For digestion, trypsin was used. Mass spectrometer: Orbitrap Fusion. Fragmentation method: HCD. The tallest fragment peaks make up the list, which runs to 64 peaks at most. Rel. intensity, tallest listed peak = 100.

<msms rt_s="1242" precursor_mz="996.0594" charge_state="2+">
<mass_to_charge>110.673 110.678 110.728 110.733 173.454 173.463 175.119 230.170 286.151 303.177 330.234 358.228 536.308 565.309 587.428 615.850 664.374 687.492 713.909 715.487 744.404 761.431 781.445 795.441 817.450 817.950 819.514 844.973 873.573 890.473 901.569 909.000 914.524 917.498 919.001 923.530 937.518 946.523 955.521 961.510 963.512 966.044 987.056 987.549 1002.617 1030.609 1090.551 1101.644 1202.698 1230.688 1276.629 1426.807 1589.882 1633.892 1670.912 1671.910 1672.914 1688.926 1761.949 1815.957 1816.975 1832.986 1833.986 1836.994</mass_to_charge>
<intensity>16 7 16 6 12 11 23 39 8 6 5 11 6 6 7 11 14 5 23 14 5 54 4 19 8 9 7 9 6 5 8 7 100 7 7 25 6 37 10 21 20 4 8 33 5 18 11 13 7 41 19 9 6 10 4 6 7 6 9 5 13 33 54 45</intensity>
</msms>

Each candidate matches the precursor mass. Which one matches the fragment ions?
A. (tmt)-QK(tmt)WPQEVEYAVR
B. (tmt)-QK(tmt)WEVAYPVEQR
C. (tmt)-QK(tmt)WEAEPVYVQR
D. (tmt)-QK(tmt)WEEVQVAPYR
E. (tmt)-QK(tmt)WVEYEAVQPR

Best fit: C

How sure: 99%
Explained peaks:
175.119,y(1)
230.170,cleaved tag
286.151,y(2)-NH3
303.177,y(2)
330.234,a(1)
358.228,b(1)
565.309,y(4)
615.850,b(6) 2+
664.374,y(5)
687.492,a(2)
713.909,b(8) 2+
715.487,b(2)
744.404,y(6)-NH3
761.431,y(6)
795.441,b(9) 2+
817.450,y(11) 2+
817.950,y(11) 2+ isotope
844.973,b(10) 2+
873.573,a(3)
890.473,y(7)
901.569,b(3)
909.000,b(11) 2+
961.510,y(8)
987.056,precursor-H2O 2+
987.549,precursor-NH3 2+
1002.617,a(4)
1030.609,b(4)
1090.551,y(9)
1101.644,b(5)
1202.698,a(6)
1230.688,b(6)
1276.629,y(10)
1426.807,b(8)
1589.882,b(9)
1633.892,y(11)
1671.910,b(10)-NH3
1672.914,b(10)-NH3 isotope
1688.926,b(10)